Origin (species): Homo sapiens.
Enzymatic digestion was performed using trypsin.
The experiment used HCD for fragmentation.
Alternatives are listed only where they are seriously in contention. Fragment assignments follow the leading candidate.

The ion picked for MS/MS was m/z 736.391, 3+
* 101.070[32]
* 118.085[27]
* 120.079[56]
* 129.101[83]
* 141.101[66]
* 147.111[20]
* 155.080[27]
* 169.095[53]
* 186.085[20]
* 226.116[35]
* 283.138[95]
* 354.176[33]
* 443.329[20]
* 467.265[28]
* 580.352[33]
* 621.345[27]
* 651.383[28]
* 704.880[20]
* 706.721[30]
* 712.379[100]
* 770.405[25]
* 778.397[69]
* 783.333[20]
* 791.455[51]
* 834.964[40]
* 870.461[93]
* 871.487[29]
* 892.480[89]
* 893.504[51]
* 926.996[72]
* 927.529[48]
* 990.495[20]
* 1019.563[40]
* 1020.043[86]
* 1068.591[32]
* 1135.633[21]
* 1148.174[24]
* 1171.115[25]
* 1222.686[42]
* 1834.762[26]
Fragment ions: 621.345 -> y5 | 791.455 -> y7 | 892.480 -> y8 | 1135.633 -> y10 | 704.880 -> y13²⁺ | 778.397 -> y14²⁺ | 834.964 -> y15²⁺ | 870.461 -> y16²⁺ | 926.996 -> y17²⁺ | 1019.563 -> y19²⁺ | 169.095 -> b2 | 226.116 -> b3 | 354.176 -> b4 | 467.265 -> b5 | 651.383 -> b7 | 141.101 -> a2 | 155.080 -> internal PG | 283.138 -> internal PGQ | 101.070 -> immonium Q | 120.079 -> immonium F
Candidate: APGQLALFSVSDKTGLVEFAR with an M+1 precursor
Probability correct: 90%
Mods: none | Explained intensity: 56% | Protein match: Bifunctional purine biosynthesis protein ATIC (ATIC, P31939) | Protein positions: 2-22 | Observed mass: 2206.151 Da (M+1 peak) | Order not shown by the fragments: A1-P2, S9-S11, D12-K13, G15-L16, V17-R21